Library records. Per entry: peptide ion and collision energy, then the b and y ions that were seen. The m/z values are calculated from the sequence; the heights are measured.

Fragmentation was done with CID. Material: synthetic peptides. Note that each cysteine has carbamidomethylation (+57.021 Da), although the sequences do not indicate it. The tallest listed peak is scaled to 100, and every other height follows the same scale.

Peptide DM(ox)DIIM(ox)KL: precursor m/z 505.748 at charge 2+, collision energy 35
260.197/51 = y2
263.070/39 = b2
374.717/3 = y6^2
378.097/34 = b3
407.232/80 = y3
440.201/51 = b7^2
448.235/26 = y7^2
491.181/72 = b4
520.316/98 = y4
604.265/39 = b5
633.400/24 = y5
748.427/100 = y6
751.300/65 = b6
879.395/25 = b7

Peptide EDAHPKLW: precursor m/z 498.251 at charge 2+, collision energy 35
205.097/28 = y1
227.090/5 = b4^2
245.077/3 = b2
272.168/3 = y4^2
316.114/3 = b3
318.181/14 = y2
339.664/7 = b6^2
340.698/26 = y5^2
376.216/50 = y6^2
396.206/5 = b7^2
433.730/9 = y7^2
446.276/7 = y3
453.173/32 = b4
543.329/100 = y4
550.226/2 = b5
678.321/9 = b6
680.388/15 = y5
751.425/4 = y6
791.405/14 = b7
866.452/3 = y7

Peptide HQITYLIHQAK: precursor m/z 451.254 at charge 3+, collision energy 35
147.113/3 = y1
218.150/3 = y2
240.632/3 = b4^2
242.137/29 = y4^2
266.125/19 = b2
298.679/26 = y5^2
346.208/16 = y3
355.221/19 = y6^2
379.209/19 = b3
436.753/19 = y7^2
480.257/13 = b4
483.267/100 = y4
487.277/10 = y8^2
503.777/19 = b8^2
543.819/29 = y9^2
567.806/19 = b9^2
596.352/81 = y5
603.325/29 = b10^2
607.848/32 = y10^2
643.320/65 = b5
709.436/19 = y6
756.404/58 = b6
869.488/16 = b7
872.499/6 = y7
973.547/6 = y8

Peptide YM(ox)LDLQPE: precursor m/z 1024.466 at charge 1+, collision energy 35
311.106/1 = b2
373.172/1 = y3
424.190/2 = b3
539.217/9 = b4
652.301/9 = b5
714.367/2 = y6
780.360/100 = b6
877.412/3 = b7

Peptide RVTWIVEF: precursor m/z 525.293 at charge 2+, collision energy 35
166.086/44 = y1
295.129/29 = y2
357.224/5 = b3
378.232/15 = b6^2
394.197/26 = y3
442.753/100 = b7^2
507.281/67 = y4
543.304/11 = b4
656.388/29 = b5
693.361/3 = y5
755.456/85 = b6
884.499/81 = b7

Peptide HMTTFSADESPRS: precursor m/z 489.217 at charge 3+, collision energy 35
185.581/2 = b3^2
345.656/8 = y6^2
353.155/5 = b6^2
359.204/14 = y3
370.154/2 = b3
381.175/7 = y7^2
388.673/6 = b7^2
424.691/5 = y8^2
446.236/31 = y4
471.202/100 = b4
510.708/13 = b9^2
554.224/9 = b10^2
575.278/9 = y5
602.751/1 = b11^2
618.270/9 = b5
680.801/9 = b12^2
690.305/13 = y6
705.302/13 = b6
761.342/2 = y7
776.340/8 = b7
891.367/2 = b8

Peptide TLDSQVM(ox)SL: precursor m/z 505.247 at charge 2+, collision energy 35
215.139/21 = b2
219.134/67 = y2
330.166/15 = b3
366.169/94 = y3
417.198/18 = b4
465.238/70 = y4
545.257/42 = b5
593.296/9 = y5
644.325/91 = b6
680.328/12 = y6
791.360/100 = b7
795.355/21 = y7
878.392/39 = b8

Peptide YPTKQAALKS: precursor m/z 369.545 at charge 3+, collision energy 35
234.145/2 = y2
261.123/3 = b2
309.184/2 = y6^2
309.666/2 = b5^2
345.184/4 = b6^2
347.229/4 = y3
362.171/1 = b3
380.703/1 = b7^2
418.266/5 = y4
423.756/20 = y8^2
472.282/100 = y9^2
489.303/4 = y5
490.266/4 = b4
501.293/4 = b9^2

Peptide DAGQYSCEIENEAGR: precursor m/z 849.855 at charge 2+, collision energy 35
303.178/14 = y3
372.151/12 = b4
432.220/14 = y4
535.215/25 = b5
546.263/47 = y5
622.247/11 = b6
664.283/7 = y11^2
675.306/83 = y6
728.312/12 = y12^2
756.823/54 = y13^2
782.277/9 = b7
788.390/39 = y7
792.341/15 = y14^2
911.320/15 = b8
917.432/27 = y8
1024.404/39 = b9
1077.463/49 = y9
1153.447/23 = b10
1164.495/100 = y10
1267.490/8 = b11
1327.558/61 = y11
1396.532/14 = b12
1467.569/16 = b13
1524.591/4 = b14

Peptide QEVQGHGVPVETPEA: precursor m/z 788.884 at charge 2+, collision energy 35
258.108/1 = b2
316.150/39 = y3
357.177/2 = b3
368.672/1 = b7^2
417.198/21 = y4
418.206/5 = b8^2
466.733/4 = b9^2
485.235/5 = b4
516.267/2 = b10^2
518.259/1 = y10^2
542.257/4 = b5
546.241/5 = y5
546.770/4 = y11^2
580.788/1 = b11^2
610.799/11 = y12^2
631.312/6 = b12^2
645.309/4 = y6
660.333/5 = y13^2
679.316/14 = b6
724.854/30 = y14^2
736.337/6 = b7
742.362/81 = y7
744.360/100 = b14^2
835.406/67 = b8
841.430/2 = y8
898.452/2 = y9
932.458/8 = b9
1031.527/16 = b10
1035.510/4 = y10
1092.532/5 = y11
1160.569/20 = b11
1261.617/41 = b12
1319.659/2 = y13

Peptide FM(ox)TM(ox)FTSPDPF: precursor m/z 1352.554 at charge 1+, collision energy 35
475.219/7 = y4
543.194/5 = b4
562.251/12 = y5
663.298/6 = y6
690.263/17 = b5
791.310/16 = b6
810.367/14 = y7
878.342/47 = b7
957.402/9 = y8
975.395/6 = b8
1058.450/14 = y9
1090.422/100 = b9
1187.475/18 = b10
1205.485/22 = y10

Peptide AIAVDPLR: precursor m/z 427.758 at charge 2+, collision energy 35
185.128/28 = b2
256.166/15 = b3
335.698/9 = y6^2
355.234/14 = b4
385.256/9 = y3
392.240/1 = y7^2
470.261/5 = b5
500.283/30 = y4
599.351/25 = y5
670.388/100 = y6

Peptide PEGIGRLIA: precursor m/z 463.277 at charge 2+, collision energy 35
203.139/1 = y2
227.103/39 = b2
284.124/8 = b3
350.229/4 = y7^2
362.211/25 = b7^2
397.208/15 = b4
418.753/100 = b8^2
454.230/46 = b5
529.346/44 = y5
610.331/11 = b6
642.430/4 = y6
699.451/99 = y7
723.415/16 = b7
828.494/11 = y8
836.499/5 = b8

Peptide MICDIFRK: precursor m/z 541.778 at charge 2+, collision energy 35
245.132/13 = b2
303.214/6 = y2
405.162/9 = b3
419.716/60 = y6^2
450.282/20 = y3
468.725/4 = b7^2
476.258/29 = y7^2
520.189/18 = b4
563.366/31 = y4
633.273/3 = b5
678.393/34 = y5
780.342/1 = b6
838.424/100 = y6
936.443/10 = b7
951.508/6 = y7